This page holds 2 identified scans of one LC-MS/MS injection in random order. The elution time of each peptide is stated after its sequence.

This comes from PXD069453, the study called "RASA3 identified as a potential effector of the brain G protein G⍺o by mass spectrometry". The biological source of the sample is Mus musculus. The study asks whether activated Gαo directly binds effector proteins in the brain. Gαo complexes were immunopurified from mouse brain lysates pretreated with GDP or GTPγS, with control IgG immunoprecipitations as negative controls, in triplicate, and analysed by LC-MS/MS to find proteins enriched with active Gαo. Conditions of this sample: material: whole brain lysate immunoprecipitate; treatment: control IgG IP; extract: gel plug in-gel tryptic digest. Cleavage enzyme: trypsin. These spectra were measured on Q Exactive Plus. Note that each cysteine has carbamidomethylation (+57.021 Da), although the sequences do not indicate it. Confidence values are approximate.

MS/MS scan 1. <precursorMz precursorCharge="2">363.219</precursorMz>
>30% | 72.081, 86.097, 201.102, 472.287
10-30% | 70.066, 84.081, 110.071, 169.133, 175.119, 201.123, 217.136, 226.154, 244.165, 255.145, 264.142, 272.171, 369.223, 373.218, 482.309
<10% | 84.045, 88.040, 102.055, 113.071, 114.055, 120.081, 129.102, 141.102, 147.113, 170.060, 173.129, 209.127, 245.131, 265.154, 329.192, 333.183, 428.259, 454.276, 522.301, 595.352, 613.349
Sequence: (+26)-GLGSLPR [fairly confident]
Annotated peaks:
| m/z | ion |
|---|---|
| 175.119 | y1 |
| 272.171 | y2 |
| 472.287 | y4 |
| 265.154 | y5++ |
| 84.045 | b1 |
| 255.145 | y2-NH3 |
| 454.276 | y4-H2O |
| 169.133 | a2 |
| 226.154 | a3 |
| 173.129 | internal-SL-CO |
| 201.123 | internal-SL |
| 70.066 | imm P |
| 86.097 | imm L/I |
Eluted at 60.8 min

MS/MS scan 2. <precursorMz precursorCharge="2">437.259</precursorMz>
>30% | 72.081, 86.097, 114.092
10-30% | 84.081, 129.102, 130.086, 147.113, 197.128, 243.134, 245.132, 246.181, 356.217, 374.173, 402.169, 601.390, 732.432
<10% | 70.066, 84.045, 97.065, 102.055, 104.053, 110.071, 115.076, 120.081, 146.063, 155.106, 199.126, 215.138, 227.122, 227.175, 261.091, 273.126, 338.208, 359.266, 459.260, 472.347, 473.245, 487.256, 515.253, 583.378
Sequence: (ac)-VMELLVK [fairly confident]
Annotated peaks:
| m/z | ion |
|---|---|
| 147.113 | y1 |
| 246.181 | y2 |
| 359.266 | y3 |
| 472.347 | y4 |
| 601.390 | y5 |
| 732.432 | y6 |
| 273.126 | b2 |
| 402.169 | b3 |
| 515.253 | b4 |
| 129.102 | y1-H2O |
| 130.086 | y1-NH3 |
| 583.378 | y5-H2O |
| 114.092 | a1 |
| 245.132 | a2 |
| 374.173 | a3 |
| 487.256 | a4 |
| 215.138 | internal-EL-CO |
| 227.175 | internal-LL |
| 243.134 | internal-EL |
| 261.091 | internal-ME |
| 338.208 | internal-ELL-H2O |
| 356.217 | internal-ELL |
| 72.081 | imm V |
| 84.045 | imm E-H2O |
| 84.081 | imm K-NH3 |
| 86.097 | imm L/I |
| 102.055 | imm E |
| 104.053 | imm M |
Eluted at 139.1 min